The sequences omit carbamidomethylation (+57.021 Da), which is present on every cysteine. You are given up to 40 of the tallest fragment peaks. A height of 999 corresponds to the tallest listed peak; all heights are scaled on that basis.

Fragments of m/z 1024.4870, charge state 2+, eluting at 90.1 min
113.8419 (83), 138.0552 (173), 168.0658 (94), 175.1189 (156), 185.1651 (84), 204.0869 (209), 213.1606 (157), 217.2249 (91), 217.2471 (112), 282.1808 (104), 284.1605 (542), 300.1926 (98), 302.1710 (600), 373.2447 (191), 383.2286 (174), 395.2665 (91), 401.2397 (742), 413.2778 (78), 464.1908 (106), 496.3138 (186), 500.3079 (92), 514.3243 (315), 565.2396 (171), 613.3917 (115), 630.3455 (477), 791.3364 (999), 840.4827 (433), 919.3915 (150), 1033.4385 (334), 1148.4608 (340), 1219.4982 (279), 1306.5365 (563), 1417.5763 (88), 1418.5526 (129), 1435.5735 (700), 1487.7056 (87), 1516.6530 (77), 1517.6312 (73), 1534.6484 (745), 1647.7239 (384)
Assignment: TSLVIVESADNQPETCER
Est. probability: 99%
Protein: Ankyrin-2 (ANK2, Q01484)
Position in protein: 3844-3861
Order not shown by the fragments: T1-L3, P13-E14, C16-E17
What each peak is:
113.8419 83 ?
138.0552 173 ?
168.0658 94 ?
175.1189 156 y1
185.1651 84 internal-LV-CO
204.0869 209 ?
213.1606 157 internal-LV
217.2249 91 ?
217.2471 112 ?
282.1808 104 internal-SLV-H2O
284.1605 542 b3-H2O
300.1926 98 internal-SLV
302.1710 600 b3
373.2447 191 a4
383.2286 174 b4-H2O
395.2665 91 ?
401.2397 742 b4
413.2778 78 internal-SLVI
464.1908 106 y3
496.3138 186 b5-H2O
500.3079 92 ?
514.3243 315 b5
565.2396 171 y4
613.3917 115 b6
630.3455 477 ?
791.3364 999 y6
840.4827 433 ?
919.3915 150 y7
1033.4385 334 y8
1148.4608 340 y9
1219.4982 279 y10
1306.5365 563 y11
1417.5763 88 y12-H2O
1418.5526 129 y12-NH3
1435.5735 700 y12
1487.7056 87 ?
1516.6530 77 ?
1517.6312 73 y13-NH3
1534.6484 745 y13
1647.7239 384 y14

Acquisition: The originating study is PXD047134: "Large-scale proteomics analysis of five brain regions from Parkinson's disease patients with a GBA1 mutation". The sample was obtained from Homo sapiens. The sample: material: brain tissue; clinical group: idiopathic Parkinson's disease. Proteolytic enzyme: trypsin. Setup: Q Exactive HF, HCD.